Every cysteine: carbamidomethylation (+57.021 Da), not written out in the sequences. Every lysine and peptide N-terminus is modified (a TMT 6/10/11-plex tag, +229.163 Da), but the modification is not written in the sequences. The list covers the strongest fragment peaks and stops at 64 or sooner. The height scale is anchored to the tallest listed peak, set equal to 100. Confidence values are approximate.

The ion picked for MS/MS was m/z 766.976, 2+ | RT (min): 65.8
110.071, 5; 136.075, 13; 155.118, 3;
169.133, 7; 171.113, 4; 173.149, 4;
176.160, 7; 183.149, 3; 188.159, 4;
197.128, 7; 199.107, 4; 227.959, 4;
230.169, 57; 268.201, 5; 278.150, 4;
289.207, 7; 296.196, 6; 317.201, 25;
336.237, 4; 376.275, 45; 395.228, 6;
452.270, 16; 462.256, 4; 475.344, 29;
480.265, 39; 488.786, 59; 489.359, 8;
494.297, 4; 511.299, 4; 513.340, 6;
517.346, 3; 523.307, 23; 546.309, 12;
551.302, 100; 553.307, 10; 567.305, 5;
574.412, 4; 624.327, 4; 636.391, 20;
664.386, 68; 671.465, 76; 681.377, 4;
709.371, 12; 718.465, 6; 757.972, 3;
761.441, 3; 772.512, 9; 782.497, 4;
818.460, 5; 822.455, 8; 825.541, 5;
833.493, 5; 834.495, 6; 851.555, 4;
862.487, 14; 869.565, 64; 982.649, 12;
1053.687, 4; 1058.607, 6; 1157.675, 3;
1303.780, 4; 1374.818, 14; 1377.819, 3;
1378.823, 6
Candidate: SYALPTPVVK
Confidence: 0.99
Mods: only the fixed ones | Molecular formula: C67[13C]8H123N13[15N]2O18 | Share of listed intensity explained: 75% | Backbone bonds with an ion: 9 of 9 | Taxon: Drosophila melanogaster | Observed mass: 1531.937 Da | Stretches of unproven order: none
Peaks accounted for: b3 at 551.302, y4 at 671.465, b4 at 664.386, y6 at 869.565, cleaved tag at 230.169, y1 at 376.275, b2 at 480.265, y2 at 475.344, b1 at 317.201, a3 at 523.307, a4 at 636.391, a2 at 452.270, b6 at 862.487, immonium Y at 136.075, y7 at 982.649, y5 at 772.512, internal PV-CO at 169.133, a1 at 289.207, internal PV at 197.128, internal PVV at 296.196, internal PTPV at 395.228, a6 at 834.495, b8 at 1058.607, y6-H2O at 851.555, internal PTPVV at 494.297, b2-H2O at 462.256, internal PT-CO at 171.113, internal PT at 199.107, y3 at 574.412, y8 at 1053.687, b9 at 1157.675, prec-H2O++ at 757.972, b5 at 761.441

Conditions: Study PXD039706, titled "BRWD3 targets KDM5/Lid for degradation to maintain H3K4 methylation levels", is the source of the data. Sample: Drosophila melanogaster. Recorded for this sample: material: embryos; time: 18-24 h after egg laying; extract: anti-HA immunoprecipitation; mixed conditions: BRWD3-HA IP and Oregon-R control IP, 3 replicates each. Proteolytic enzyme: trypsin. Recorded with HCD fragmentation (instrument: Orbitrap Fusion).